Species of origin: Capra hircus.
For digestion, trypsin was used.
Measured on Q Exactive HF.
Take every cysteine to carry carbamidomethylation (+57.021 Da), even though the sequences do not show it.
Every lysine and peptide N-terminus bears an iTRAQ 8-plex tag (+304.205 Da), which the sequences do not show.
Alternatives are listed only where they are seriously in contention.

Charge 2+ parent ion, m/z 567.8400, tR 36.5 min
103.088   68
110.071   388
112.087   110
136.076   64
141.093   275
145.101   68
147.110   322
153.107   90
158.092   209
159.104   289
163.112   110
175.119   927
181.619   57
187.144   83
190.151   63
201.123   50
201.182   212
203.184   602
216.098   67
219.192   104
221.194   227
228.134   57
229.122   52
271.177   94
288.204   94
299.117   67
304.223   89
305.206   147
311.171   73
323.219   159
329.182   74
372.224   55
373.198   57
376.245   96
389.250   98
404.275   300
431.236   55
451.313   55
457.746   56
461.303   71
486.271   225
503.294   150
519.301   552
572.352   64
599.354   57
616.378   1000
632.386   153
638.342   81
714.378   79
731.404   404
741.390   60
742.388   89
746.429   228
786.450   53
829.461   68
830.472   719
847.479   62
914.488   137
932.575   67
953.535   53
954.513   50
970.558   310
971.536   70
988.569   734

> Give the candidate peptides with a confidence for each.
VN(deam)LNTLR
P(correct): 99%

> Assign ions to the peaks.
112.087: immonium R-NH3, 158.092: y1-NH3, 175.119: y1, 216.098: internal NT, 228.134: internal LN, 271.177: y2-NH3, 288.204: y2, 311.171: internal LNT-H2O, 329.182: internal LNT, 372.224: y3-NH3, 389.250: y3, 404.275: b1, 486.271: y4-NH3, 503.294: y4, 519.301: b2, 599.354: y5-NH3, 616.378: y5, 632.386: b3, 714.378: y6-NH3, 731.404: y6, 746.429: b4, 829.461: b5-H2O, 830.472: b5-NH3, 847.479: b5

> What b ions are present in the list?
b1, b2, b3, b4 and b5.

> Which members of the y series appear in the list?
y1, y2, y3, y4, y5 and y6.

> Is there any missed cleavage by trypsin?
It has none.

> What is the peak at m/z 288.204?
Ion y2 is the peak at m/z 288.204: the last 2 residues (LR), charge 1+.